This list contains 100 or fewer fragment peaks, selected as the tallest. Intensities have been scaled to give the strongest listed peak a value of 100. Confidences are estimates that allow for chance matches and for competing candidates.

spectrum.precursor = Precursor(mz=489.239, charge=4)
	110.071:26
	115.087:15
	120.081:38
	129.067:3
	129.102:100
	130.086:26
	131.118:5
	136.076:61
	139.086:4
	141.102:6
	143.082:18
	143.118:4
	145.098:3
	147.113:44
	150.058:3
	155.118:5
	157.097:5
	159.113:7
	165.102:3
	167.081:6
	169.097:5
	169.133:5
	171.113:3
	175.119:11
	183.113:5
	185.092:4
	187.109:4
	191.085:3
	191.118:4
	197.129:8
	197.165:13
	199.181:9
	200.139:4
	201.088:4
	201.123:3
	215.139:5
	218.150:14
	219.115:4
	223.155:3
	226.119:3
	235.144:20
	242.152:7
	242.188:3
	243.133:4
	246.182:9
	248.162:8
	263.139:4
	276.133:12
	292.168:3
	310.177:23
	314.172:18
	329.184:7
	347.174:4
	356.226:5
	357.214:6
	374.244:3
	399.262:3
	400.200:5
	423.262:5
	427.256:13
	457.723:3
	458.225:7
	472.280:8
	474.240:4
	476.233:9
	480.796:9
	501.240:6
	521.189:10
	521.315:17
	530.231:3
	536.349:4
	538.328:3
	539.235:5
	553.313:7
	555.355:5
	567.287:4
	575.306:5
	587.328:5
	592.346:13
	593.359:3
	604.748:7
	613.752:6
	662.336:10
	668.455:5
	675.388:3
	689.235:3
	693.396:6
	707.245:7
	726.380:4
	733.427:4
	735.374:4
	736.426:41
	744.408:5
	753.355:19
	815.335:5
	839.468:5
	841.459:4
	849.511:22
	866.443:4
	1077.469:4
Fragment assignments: 147.113 (y1 +K); 246.182 (y2 +V); 374.244 (y3 +Q); 521.315 (y4 +F); 592.346 (y5 +A); 693.396 (y6 +T); 263.139 (b2 +YV); 400.200 (b3 +H); 1077.469 (b9); 539.235 (b9++); 129.102 (y1-H2O); 130.086 (y1-NH3); 357.214 (y3-NH3); 675.388 (y6-H2O); 474.240 (y9-NH3++); 530.231 (b9-H2O++); 235.144 (a2); 347.174 (int AFQ); 110.071 (H immonium); 120.081 (F immonium); 136.076 (Y immonium)
Best hit: YVHKDESMSPSTAFQVK
Chance of being right: 99%
Formula: C86H132N22O28S | Calculated mass: 1952.9302 Da | Explained intensity: 42% | Backbone bonds with an ion: 9 of 16 | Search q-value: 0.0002 | Protein: Contactin-1 (CNTN1, G1SX46) | Location: 767-783 | Observed mass: 1952.927 Da | Order not fixed by the main ion series: Y1-V2, K4-S9, P10-S11

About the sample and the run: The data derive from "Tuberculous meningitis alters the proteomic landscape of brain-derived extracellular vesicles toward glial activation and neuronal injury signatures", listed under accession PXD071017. The sample originates from Oryctolagus cuniculus. Conditions of this sample: material: brain-derived extracellular vesicles. Peptides were generated by digestion with trypsin. Spectra were acquired on Orbitrap Exploris 240.